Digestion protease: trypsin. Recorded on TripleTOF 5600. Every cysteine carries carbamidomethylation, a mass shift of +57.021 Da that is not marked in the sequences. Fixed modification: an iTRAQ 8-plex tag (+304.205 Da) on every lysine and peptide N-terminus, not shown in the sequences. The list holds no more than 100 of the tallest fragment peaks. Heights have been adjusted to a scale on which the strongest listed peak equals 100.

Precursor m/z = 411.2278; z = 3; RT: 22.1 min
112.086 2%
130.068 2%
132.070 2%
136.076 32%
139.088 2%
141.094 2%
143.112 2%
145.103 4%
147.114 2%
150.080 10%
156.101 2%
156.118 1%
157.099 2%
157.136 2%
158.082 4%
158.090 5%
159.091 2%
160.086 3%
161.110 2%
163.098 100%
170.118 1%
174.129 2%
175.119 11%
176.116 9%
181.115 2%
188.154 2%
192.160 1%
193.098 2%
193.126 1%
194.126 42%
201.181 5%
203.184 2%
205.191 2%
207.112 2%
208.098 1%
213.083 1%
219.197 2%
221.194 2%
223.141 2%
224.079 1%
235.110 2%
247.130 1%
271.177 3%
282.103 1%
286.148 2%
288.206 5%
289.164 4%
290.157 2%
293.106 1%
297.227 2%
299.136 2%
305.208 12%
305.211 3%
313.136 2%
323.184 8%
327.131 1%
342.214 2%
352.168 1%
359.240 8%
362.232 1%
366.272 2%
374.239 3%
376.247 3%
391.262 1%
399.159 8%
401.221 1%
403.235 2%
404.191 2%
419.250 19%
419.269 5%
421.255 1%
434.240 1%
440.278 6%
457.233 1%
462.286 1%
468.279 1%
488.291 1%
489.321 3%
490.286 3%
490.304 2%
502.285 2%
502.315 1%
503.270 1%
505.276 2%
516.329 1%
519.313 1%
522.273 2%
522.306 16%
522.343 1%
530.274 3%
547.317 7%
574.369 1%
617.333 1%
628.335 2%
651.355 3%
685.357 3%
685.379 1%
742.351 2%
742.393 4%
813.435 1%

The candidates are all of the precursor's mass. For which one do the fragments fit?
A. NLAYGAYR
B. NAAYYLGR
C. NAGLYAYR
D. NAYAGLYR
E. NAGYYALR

NAGYYALR (E). Matched b and y ions: 3 for A, 5 for B, 7 for C, 5 for D and 10 for E.

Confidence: very strong
Identified fragments:
* 112.086 = R-NH3 immonium
* 136.076 = Y immonium
* 158.090 = y1-NH3+
* 175.119 = y1+
* 271.177 = y2-NH3+
* 288.206 = y2+
* 305.211 = tag ion
* 342.214 = y3-NH3+
* 359.240 = y3+
* 391.262 = a1+
* 419.250 = b1+
* 490.286 = b2+
* 505.276 = y4-NH3+
* 519.313 = a3+
* 522.306 = y4+
* 547.317 = b3+
* 685.357 = y5+
* 742.393 = y6+
* 813.435 = y7+